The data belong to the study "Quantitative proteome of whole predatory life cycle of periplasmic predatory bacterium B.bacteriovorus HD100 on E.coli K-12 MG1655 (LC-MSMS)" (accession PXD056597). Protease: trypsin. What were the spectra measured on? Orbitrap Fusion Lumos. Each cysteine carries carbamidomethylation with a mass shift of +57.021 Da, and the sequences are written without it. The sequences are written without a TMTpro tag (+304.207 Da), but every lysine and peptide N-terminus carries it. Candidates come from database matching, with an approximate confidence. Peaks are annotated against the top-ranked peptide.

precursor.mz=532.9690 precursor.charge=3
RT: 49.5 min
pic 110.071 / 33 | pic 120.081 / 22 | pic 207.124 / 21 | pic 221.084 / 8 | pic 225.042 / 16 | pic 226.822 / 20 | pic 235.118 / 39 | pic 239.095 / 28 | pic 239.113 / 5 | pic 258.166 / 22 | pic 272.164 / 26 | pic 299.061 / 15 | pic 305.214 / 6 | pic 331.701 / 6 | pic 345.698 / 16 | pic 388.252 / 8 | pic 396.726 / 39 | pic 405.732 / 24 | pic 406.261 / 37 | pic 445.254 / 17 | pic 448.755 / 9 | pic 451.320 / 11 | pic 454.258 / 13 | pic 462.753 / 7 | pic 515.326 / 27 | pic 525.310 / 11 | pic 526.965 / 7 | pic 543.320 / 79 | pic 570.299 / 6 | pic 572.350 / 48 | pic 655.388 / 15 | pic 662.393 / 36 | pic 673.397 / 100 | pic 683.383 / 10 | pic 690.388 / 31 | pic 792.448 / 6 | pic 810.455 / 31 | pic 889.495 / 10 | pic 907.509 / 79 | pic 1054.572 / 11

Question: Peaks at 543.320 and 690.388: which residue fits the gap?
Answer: The two peaks differ by 147.068; this matches phenylalanine (F), residue mass 147.068.

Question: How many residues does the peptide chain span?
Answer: Residues: 12.

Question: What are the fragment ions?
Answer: 110.071 is immonium H | 120.081 is immonium F | 207.124 is PH-CO internal | 235.118 is PH internal | 239.113 is HT internal | 258.166 is y(5)^2+ | 272.164 is b(2)^2+ | 305.214 is intact tag | 345.698 is b(3)^2+ | 396.726 is y(8)-H2O^2+ | 405.732 is y(8)^2+ | 406.261 is b(1) | 445.254 is y(9)-H2O^2+ | 454.258 is y(9)^2+ | 462.753 is b(5)^2+ | 515.326 is y(5) | 525.310 is b(2)-H2O | 526.965 is p-H2O^3+ | 543.320 is b(2) | 570.299 is b(8)^2+ | 572.350 is y(6) | 655.388 is y(7)-H2O | 662.393 is a(3) | 673.397 is y(7) | 683.383 is b(10)^2+ | 690.388 is b(3) | 792.448 is y(8)-H2O | 810.455 is y(8) | 889.495 is y(9)-H2O | 907.509 is y(9) | 1054.572 is y(10)

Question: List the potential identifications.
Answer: {"THFPHTGGLLGR": "99%"}

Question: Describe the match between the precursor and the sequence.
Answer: Error in ppm: -0.3 (calculated m/z 532.9692).

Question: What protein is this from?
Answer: ABC-type dipeptide transport system, ATPase component (dppD, Q6MNM5), residues 312 to 323.

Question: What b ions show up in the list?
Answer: b1, b2, b3, b5, b8 and b10.

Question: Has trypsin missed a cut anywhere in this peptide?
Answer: Missed cleavages: none.